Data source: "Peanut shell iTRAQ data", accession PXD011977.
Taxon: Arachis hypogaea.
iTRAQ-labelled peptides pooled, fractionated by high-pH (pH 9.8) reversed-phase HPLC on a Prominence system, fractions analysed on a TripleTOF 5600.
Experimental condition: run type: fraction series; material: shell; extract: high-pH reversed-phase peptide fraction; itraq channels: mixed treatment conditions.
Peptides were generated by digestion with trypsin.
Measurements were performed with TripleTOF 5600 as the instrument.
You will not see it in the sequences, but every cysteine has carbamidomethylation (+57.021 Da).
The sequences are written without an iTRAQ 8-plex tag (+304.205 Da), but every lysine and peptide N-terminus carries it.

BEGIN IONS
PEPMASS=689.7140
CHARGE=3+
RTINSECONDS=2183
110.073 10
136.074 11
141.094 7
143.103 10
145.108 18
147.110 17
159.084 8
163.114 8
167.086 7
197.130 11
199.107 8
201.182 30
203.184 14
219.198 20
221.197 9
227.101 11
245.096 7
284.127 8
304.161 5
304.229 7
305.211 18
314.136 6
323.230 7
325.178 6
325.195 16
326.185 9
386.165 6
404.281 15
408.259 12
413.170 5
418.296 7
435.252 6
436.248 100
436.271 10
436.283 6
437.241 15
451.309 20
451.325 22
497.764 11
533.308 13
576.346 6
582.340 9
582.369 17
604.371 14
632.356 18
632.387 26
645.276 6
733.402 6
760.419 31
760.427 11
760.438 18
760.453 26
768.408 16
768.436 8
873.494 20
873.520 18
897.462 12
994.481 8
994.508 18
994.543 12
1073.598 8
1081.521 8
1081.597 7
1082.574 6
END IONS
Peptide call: MPVQLLSPEGEMK
ID confidence: secure
Mods: only the fixed ones | Molecular formula: C77[13C]14H155N21[15N]2O26S2 | Monoisotopic mass: 2066.1365 Da | Precursor mass error: -7.9 ppm | Share of listed intensity explained: 32% | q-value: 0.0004 | Order not shown by the fragments: V3-Q4, L6-S7, G10-E11
Annotation: {"284.127": "PEG internal", "314.136": "SPE internal", "408.259": "a1", "413.170": "PEGE internal", "436.248": "b1", "451.325": "y1", "497.764": "y6^2+", "533.308": "b2", "582.369": "y2", "604.371": "a3", "760.427": "b4", "768.436": "y4", "873.520": "b5", "897.462": "y5", "994.508": "y6"}